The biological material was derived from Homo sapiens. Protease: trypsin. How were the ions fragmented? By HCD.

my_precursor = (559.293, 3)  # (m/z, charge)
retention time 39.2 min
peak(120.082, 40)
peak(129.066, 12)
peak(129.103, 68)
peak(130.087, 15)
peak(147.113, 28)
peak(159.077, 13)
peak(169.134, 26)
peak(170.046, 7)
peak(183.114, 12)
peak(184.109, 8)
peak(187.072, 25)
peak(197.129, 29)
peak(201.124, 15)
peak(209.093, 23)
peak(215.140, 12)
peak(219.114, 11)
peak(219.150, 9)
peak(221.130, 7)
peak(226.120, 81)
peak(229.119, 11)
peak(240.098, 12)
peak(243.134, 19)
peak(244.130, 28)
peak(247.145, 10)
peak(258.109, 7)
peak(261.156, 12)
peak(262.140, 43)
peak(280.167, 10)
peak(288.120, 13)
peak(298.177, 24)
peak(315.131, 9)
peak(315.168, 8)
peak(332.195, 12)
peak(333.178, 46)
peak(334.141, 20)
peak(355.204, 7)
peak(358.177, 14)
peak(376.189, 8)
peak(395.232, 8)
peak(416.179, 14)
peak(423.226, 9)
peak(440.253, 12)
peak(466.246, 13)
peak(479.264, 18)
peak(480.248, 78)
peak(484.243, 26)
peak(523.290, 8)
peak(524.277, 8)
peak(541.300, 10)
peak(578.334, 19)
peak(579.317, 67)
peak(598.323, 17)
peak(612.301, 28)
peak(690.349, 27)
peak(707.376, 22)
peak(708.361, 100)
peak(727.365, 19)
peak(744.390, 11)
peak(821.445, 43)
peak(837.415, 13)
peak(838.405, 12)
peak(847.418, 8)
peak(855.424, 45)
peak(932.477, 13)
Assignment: DKPVTGEQIEVFAN(deam)K
Confidence in the match: 0.99
Modifications: deamidation on N14 | Formula: C74H118N18O26 | Share of listed intensity explained: 88% | Protein: THO complex subunit 1 (THOC1, Q96FV9) | Taxon: Homo sapiens | Measured neutral mass: 1674.857 Da
Peak assignments: 120.082 imm(F), 129.103 y1-H2O, 130.087 y1-NH3, 147.113 y1, 159.077 TG internal, 169.134 PV-CO internal, 183.114 VT-H2O internal, 187.072 GE internal, 197.129 PV internal, 201.124 VT internal, 215.140 IE-CO internal, 219.114 FA internal, 219.150 VF-CO internal, 226.120 b2-H2O, 229.119 EV internal, 240.098 EQ-H2O internal, 243.134 IE internal, 244.130 b2, 247.145 VF internal, 258.109 EQ internal, 262.140 y2, 280.167 PVT-H2O internal, 288.120 TGE internal, 298.177 PVT internal, 315.131 GEQ internal, 315.168 y3-H2O, 333.178 y3, 334.141 FAN(deam) internal, 358.177 EVF-H2O internal, 376.189 EVF internal, 416.179 TGEQ internal, 423.226 b4-NH3, 440.253 b4, 466.246 y8-H2O²⁺, 480.248 y4, 484.243 PVTGE internal, 523.290 b5-H2O, 524.277 b5-NH3, 541.300 b5, 579.317 y5, 598.323 b6, 612.301 PVTGEQ internal, 690.349 y6-H2O, 708.361 y6, 727.365 b7, 821.445 y7, 837.415 b8-H2O, 838.405 b8-NH3, 855.424 b8, 932.477 y8-NH3